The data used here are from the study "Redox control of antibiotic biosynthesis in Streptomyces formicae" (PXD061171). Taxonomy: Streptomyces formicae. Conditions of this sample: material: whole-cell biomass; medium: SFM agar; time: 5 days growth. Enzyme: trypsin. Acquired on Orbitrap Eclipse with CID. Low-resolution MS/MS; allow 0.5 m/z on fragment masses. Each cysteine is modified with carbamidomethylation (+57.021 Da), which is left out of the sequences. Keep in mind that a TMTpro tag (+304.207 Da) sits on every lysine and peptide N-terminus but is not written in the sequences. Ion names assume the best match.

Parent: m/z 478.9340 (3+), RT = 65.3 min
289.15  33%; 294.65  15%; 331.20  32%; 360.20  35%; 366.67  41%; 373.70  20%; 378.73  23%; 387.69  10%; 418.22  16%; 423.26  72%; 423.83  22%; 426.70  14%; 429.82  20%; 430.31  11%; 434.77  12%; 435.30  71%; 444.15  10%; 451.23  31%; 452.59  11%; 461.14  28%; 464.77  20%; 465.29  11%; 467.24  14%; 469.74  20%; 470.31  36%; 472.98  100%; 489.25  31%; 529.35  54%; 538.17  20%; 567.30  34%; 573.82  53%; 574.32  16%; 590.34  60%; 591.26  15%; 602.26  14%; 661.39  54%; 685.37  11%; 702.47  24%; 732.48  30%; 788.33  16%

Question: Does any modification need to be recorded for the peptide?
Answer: The answer is no.

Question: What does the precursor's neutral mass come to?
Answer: It is 1433.780 Da, since (m/z − 1.00728) × 3 gives that value.

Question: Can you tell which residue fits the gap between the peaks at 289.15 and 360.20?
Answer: Observed difference: 71.05. Matching residue: alanine (A). Residue mass: 71.04.

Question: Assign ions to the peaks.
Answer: 289.15 y3+ | 360.20 y4+ | 378.73 y8-H2O++ | 387.69 y8++ | 423.26 y9++ or b6++ | 464.77 b7-H2O++ | 472.98 precursor-H2O+++ | 489.25 y5+ | 529.35 b8-H2O++ | 573.82 b9++ | 590.34 y6+ or b3+ | 602.26 b10++ | 661.39 b4+ | 685.37 y7-H2O+ | 732.48 b5+

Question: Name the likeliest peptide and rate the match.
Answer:
#1 DVAAALTEAGGR - near certain

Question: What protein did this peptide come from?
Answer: D-beta-hydroxybutyrate dehydrogenase (KY5_0917c, A0A291Q372), residues 67 to 78.

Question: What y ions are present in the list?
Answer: y3, y4, y5 and y8.

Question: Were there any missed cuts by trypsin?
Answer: Zero.